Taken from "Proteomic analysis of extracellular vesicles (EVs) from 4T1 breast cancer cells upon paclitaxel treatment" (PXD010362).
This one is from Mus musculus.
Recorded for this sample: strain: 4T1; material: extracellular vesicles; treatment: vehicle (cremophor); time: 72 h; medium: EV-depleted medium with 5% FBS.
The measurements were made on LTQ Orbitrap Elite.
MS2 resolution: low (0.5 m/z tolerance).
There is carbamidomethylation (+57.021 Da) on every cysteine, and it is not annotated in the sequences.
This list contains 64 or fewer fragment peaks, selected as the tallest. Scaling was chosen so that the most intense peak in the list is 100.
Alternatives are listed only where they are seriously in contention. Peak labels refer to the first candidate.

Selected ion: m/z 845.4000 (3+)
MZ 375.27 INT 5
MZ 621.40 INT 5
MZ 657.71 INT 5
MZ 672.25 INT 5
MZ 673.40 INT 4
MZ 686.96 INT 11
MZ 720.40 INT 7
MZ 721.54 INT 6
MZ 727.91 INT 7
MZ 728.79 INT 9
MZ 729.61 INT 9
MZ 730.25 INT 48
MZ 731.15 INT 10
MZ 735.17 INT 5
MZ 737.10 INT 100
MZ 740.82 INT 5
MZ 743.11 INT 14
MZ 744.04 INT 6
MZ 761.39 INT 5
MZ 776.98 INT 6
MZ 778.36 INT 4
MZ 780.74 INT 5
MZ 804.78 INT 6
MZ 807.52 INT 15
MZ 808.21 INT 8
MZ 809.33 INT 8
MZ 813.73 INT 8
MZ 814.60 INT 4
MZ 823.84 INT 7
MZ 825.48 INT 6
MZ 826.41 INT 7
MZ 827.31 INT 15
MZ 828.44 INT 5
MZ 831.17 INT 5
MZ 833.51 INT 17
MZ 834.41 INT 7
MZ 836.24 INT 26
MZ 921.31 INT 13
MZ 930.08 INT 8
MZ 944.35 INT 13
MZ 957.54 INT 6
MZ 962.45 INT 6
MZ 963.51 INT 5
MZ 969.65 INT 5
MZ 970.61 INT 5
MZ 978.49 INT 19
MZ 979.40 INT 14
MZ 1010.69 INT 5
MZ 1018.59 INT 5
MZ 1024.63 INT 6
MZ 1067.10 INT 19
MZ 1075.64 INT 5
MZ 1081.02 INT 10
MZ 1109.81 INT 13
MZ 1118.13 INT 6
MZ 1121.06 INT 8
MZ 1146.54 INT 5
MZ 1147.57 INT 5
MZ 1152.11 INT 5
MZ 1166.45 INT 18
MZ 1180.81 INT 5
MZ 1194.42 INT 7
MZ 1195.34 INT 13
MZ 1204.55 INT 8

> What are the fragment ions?
y4: 375.27
y7 +LCL: 761.39
y8 +C: 921.31
y18++: 1018.59
b12++: 743.11
b13++ +E: 807.52
b15++ +CL: 944.35

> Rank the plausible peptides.
1) WRRPHETGGYMLECLCLGNGK [secure, 99%]

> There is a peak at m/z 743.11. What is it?
Ion b12++ is the peak at m/z 743.11: the first 12 residues (WRRPHETGGYML), charge 2+.

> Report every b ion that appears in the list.
b12, b13 and b15.

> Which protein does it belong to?
Fibronectin (Fn1, P11276), residues 155 to 175.

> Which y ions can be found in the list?
y4, y7, y8 and y18.